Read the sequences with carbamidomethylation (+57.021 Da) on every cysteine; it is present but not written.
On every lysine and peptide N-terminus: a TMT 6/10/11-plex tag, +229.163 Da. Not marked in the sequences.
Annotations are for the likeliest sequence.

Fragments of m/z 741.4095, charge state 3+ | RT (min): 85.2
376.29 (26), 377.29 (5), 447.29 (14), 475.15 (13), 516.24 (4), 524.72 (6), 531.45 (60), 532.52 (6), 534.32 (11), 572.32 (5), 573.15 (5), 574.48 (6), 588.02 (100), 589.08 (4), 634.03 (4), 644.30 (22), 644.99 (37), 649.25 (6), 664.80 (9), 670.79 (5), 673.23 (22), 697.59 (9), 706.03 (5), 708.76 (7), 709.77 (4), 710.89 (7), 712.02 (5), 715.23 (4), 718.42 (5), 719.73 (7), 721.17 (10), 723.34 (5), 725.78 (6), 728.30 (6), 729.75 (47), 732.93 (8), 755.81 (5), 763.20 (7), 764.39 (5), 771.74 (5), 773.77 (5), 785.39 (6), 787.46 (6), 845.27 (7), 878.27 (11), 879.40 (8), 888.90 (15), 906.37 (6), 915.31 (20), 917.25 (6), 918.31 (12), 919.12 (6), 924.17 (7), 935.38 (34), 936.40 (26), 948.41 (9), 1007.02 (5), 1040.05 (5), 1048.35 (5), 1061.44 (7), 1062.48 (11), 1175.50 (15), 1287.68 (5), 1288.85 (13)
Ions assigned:
376.29,y1 +K
447.29,y2 +A
534.32,y3 +S
649.25,y4 +D
878.27,y6 +DN
935.38,y7 +G
524.72,y8 2+ +L
572.32,b3 +NDL
728.30,b5 +GV
785.39,b6 +G
948.41,b7 +Y
1061.44,b8 +L
531.45,b8 2+
588.02,b9 2+ +L
1287.68,b10 +L
644.30,b10 2+
673.23,b11 2+ +G
787.46,b13 2+ +DN
888.90,b15 2+ +DS
918.31,y7-NH3
377.29,y1 iso1
919.12,y7-NH3 iso1
936.40,y7 iso1
Candidates:
1. NDLGVGYLLLGDNDSAK 99%
Monoisotopic mass: 2221.1996 Da; Error: +3.2 ppm; Explained intensity: 54%; Bonds covered: 12 of 16; From protein: Aspartyl/asparaginyl beta-hydroxylase (Asph, Q8BSY0); Location: 441-457; Protein's organism: Mus musculus; Observed mass: 2221.207 Da; Stretches of unproven order: N1-L3, G4-V5, D12-N13

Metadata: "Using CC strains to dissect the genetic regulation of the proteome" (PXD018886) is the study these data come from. The sample was prepared from Mus musculus. Digestion protease: trypsin. Data were collected with CID fragmentation on Orbitrap Fusion Lumos. Fragment masses are of low resolution, good to about 0.5 m/z.